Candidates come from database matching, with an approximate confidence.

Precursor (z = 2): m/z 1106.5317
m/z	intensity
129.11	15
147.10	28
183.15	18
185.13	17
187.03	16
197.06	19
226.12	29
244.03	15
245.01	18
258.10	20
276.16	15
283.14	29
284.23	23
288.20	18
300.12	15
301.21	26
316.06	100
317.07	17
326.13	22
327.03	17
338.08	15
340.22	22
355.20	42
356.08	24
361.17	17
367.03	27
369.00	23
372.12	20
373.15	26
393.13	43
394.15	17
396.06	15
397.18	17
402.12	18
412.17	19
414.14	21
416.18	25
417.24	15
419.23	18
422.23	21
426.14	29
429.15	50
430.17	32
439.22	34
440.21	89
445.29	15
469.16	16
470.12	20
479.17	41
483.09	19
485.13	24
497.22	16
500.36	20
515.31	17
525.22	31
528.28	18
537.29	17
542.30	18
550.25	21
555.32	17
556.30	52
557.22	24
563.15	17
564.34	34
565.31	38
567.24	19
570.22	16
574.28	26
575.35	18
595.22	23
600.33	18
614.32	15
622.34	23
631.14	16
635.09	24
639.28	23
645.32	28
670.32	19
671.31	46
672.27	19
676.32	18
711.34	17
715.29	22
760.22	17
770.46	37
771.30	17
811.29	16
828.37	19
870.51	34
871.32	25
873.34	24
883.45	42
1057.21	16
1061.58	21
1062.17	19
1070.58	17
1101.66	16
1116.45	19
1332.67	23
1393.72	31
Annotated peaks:
147.10: y1 +K
393.13: y3 +FV
556.30: y4 +Y
671.31: y5 +D
770.46: y6 +V
883.45: y7 +L
258.10: b3 +AGE
372.12: b4 +N
485.13: b5 +L
542.30: b6 +G
355.20: b4-17
525.22: b6-17
129.11: b2 or y1-18
557.22: y4+i
672.27: y5+i
771.30: y6+i
Peptide: AGENLGGSDIDNWLVDYFVK
Conf.: very strong
Elemental formula: C100H146N24O33 | Explained intensity: 20% | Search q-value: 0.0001 | Protein match: Heat shock protein 70 (Tery_0893, Q117N0) | Location: 230-249 | Measured neutral mass: 2211.049 Da

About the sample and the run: This one is from Trichodesmium erythraeum IMS101. Recorded for this sample: strain: IMS101. Cleaved with trypsin. Instrument: Orbitrap Fusion. Fragment masses are of low resolution, good to about 0.5 m/z.